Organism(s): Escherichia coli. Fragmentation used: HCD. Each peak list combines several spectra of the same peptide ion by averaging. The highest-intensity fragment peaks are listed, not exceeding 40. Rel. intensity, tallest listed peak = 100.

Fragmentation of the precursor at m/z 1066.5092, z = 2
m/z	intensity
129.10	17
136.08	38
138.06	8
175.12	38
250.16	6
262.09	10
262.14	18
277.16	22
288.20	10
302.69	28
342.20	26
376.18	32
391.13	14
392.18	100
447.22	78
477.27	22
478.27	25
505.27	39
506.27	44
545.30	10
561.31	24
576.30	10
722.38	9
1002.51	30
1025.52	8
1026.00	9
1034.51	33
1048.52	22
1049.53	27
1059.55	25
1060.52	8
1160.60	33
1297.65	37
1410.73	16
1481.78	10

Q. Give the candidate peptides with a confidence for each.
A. M[+15.9949]NELM[+15.9949]ALHTGQSLEQIER [very high, 99%]

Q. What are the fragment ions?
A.
175.12  y1
262.09  b2
391.13  b3
545.30  y4
1002.51  y8
1034.51  precursor-CH4SO++
1059.55  y9
1160.60  y10
1297.65  y11
1410.73  y12
1481.78  y13